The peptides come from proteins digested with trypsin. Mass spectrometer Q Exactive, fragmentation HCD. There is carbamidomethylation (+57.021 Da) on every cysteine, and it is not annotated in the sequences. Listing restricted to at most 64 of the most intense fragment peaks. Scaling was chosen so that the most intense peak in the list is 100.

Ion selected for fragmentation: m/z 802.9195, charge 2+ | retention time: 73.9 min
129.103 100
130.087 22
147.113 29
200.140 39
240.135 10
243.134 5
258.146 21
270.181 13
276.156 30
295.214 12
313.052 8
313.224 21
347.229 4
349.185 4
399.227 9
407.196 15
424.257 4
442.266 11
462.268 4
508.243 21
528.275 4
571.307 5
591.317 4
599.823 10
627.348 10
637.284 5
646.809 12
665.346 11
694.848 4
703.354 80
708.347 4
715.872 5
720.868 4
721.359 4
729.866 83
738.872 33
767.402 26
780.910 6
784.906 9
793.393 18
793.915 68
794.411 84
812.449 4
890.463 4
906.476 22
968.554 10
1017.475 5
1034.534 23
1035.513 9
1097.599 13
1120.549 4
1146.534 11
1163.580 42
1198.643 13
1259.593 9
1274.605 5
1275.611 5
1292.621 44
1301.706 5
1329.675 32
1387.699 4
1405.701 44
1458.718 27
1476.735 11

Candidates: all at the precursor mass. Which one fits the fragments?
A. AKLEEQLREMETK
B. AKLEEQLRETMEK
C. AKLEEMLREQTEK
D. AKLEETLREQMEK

B (AKLEEQLRETMEK).

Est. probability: 0.99
Ions assigned: 129.10 [y1-H2O], 130.09 [y1-NH3], 147.11 [y1], 200.14 [b2], 243.13 [internal LE], 258.15 [y2-H2O], 276.16 [y2], 295.21 [b3-H2O], 313.22 [b3], 407.20 [y3], 424.26 [b4-H2O], 442.27 [b4], 508.24 [y4], 571.31 [b5], 591.32 [b10-NH3 2+], 599.82 [b10 2+], 637.28 [y5], 646.81 [y10 2+], 665.35 [b11 2+], 694.85 [y11-NH3 2+], 703.35 [y11 2+], 720.87 [b12-H2O 2+], 721.36 [b12-NH3 2+], 729.87 [b12 2+], 767.40 [y12 2+], 793.39 [y6], 793.92 [p-H2O 2+], 794.41 [p-NH3 2+], 812.45 [b7], 906.48 [y7], 968.55 [b8], 1034.53 [y8], 1097.60 [b9], 1146.53 [y9-NH3], 1163.58 [y9], 1198.64 [b10], 1274.61 [y10-H2O], 1275.61 [y10-NH3], 1292.62 [y10], 1329.68 [b11], 1387.70 [y11-H2O], 1405.70 [y11], 1458.72 [b12]